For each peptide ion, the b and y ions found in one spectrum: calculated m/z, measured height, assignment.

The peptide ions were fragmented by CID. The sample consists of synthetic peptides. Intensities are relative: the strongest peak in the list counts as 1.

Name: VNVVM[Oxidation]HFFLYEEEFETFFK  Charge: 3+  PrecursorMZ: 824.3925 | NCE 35
1. 294.181[0.063] y2
2. 313.187[0.060] b3
3. 348.679[0.040] b6^2
4. 412.255[0.025] b4
5. 422.213[0.098] b7^2
6. 441.250[0.402] y3
7. 474.229[0.084] y7^2
8. 538.750[0.220] y8^2
9. 542.297[0.717] y4
10. 552.289[0.219] b9^2
11. 559.291[0.061] b5
12. 603.272[0.168] y9^2
13. 633.821[0.317] b10^2
14. 671.340[0.589] y5
15. 684.803[0.173] y10^2
16. 696.350[0.081] b6
17. 698.342[0.744] b11^2
18. 741.345[0.215] y11^2
19. 762.863[0.649] b12^2
20. 818.408[0.532] y6
21. 843.418[0.047] b7
22. 888.414[0.046] y13^2
23. 900.919[0.135] b14^2
24. 947.451[0.759] y7
25. 956.943[0.203] y14^2
26. 965.440[1.000] b15^2
27. 990.487[0.268] b8
28. 1015.964[0.829] b16^2
29. 1030.461[0.222] y15^2
30. 1076.494[0.774] y8
31. 1079.995[0.175] y16^2
32. 1089.498[0.627] b17^2
33. 1103.571[0.487] b9
34. 1129.529[0.239] y17^2
35. 1163.032[0.738] b18^2
36. 1205.536[0.520] y9
37. 1266.634[0.250] b10
38. 1368.599[0.241] y10
39. 1395.677[0.113] b11
40. 1481.683[0.176] y11
41. 1653.762[0.009] b13
42. 1800.830[0.013] b14

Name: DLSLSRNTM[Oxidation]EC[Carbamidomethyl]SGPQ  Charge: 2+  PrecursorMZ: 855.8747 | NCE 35
1. 244.129[0.205] y2
2. 301.151[0.301] y3
3. 316.150[0.026] b3
4. 388.183[0.263] y4
5. 429.234[0.012] b4
6. 444.233[0.008] b8^2
7. 516.266[0.032] b5
8. 548.213[0.400] y5
9. 582.272[0.014] b10^2
10. 598.245[0.007] y10^2
11. 641.761[0.076] y11^2
12. 662.287[0.013] b11^2
13. 672.367[0.337] b6
14. 677.256[0.321] y6
15. 698.303[0.187] y12^2
16. 705.803[0.009] b12^2
17. 734.314[0.085] b13^2
18. 741.819[0.453] y13^2
19. 782.840[0.234] b14^2
20. 786.410[0.198] b7
21. 798.361[0.069] y14^2
22. 824.291[0.514] y7
23. 887.458[0.295] b8
24. 925.339[0.125] y8
25. 1034.494[0.777] b9
26. 1039.382[0.211] y9
27. 1163.536[0.918] b10
28. 1195.483[0.128] y10
29. 1282.515[0.230] y11
30. 1323.567[0.661] b11
31. 1395.599[0.021] y12
32. 1410.599[0.726] b12
33. 1467.620[1.000] b13
34. 1482.631[0.013] y13
35. 1564.673[0.003] b14

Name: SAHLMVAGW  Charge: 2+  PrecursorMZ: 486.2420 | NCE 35
1. 159.076[0.136] b2
2. 205.097[0.612] y1
3. 205.113[0.612] b4^2
4. 262.119[0.443] y2
5. 296.135[0.031] b3
6. 320.168[0.021] b6^2
7. 333.156[0.217] y3
8. 384.197[0.029] b8^2
9. 407.207[0.010] y7^2
10. 409.219[0.061] b4
11. 432.224[0.128] y4
12. 540.260[0.162] b5
13. 563.265[0.028] y5
14. 639.328[0.418] b6
15. 676.349[0.014] y6
16. 710.365[0.591] b7
17. 767.387[1.000] b8
18. 813.408[0.006] y7
19. 884.445[0.001] y8

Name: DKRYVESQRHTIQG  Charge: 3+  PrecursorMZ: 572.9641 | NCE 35
1. 204.098[0.064] y2
2. 244.129[0.005] b2
3. 278.148[0.002] y5^2
4. 282.150[0.002] b4^2
5. 317.182[0.012] y3
6. 331.685[0.003] b5^2
7. 356.198[0.006] y6^2
8. 396.206[0.006] b6^2
9. 400.230[0.006] b3
10. 418.230[0.005] y4
11. 439.722[0.006] b7^2
12. 463.744[0.052] y8^2
13. 503.751[0.010] b8^2
14. 528.265[0.015] y9^2
15. 555.289[0.108] y5
16. 581.802[0.021] b9^2
17. 650.331[0.062] b10^2
18. 659.331[0.015] y11^2
19. 700.855[0.114] b11^2
20. 711.390[0.012] y6
21. 737.381[0.023] y12^2
22. 757.397[1.000] b12^2
23. 791.405[0.044] b6
24. 801.429[0.002] y13^2
25. 821.426[0.003] b13^2
26. 839.448[0.004] y7
27. 878.437[0.001] b7
28. 926.480[0.006] y8
29. 1006.495[0.002] b8
30. 1055.523[0.002] y9
31. 1162.596[0.001] b9

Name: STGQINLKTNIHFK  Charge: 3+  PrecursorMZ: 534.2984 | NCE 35
1. 189.087[0.048] b2
2. 216.124[0.002] y3^2
3. 246.108[0.004] b3
4. 294.181[0.015] y2
5. 374.167[0.014] b4
6. 380.211[0.011] y6^2
7. 431.240[0.011] y3
8. 444.259[0.013] y7^2
9. 472.264[0.039] b9^2
10. 487.251[0.012] b5
11. 500.801[0.018] y8^2
12. 529.285[0.001] b10^2
13. 544.324[0.008] y4
14. 557.822[0.050] y9^2
15. 585.828[0.007] b11^2
16. 601.294[0.004] b6
17. 614.364[0.060] y10^2
18. 654.357[0.028] b12^2
19. 658.367[0.012] y5
20. 678.393[0.077] y11^2
21. 706.904[1.000] y12^2
22. 714.378[0.018] b7
23. 727.891[0.014] b13^2
24. 757.428[0.040] y13^2
25. 759.415[0.024] y6
26. 842.473[0.002] b8
27. 887.510[0.004] y7
28. 943.521[0.001] b9
29. 1000.594[0.001] y8
30. 1057.564[0.001] b10
31. 1114.637[0.001] y9
32. 1170.648[0.001] b11

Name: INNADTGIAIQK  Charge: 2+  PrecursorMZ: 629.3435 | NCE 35
1. 228.134[0.202] b2
2. 275.171[0.234] y2
3. 315.203[0.004] y6^2
4. 342.177[0.151] b3
5. 388.255[0.247] y3
6. 413.214[0.240] b4
7. 423.240[0.020] y8^2
8. 459.293[0.850] y4
9. 515.780[0.064] y10^2
10. 528.241[0.203] b5
11. 572.377[0.307] y5
12. 572.801[0.307] y11^2
13. 686.310[0.082] b7
14. 730.446[0.450] y7
15. 799.394[0.319] b8
16. 845.473[1.000] y8
17. 870.432[0.169] b9
18. 916.510[0.410] y9
19. 983.516[0.347] b10
20. 1030.553[0.758] y10
21. 1111.574[0.224] b11
22. 1144.596[0.031] y11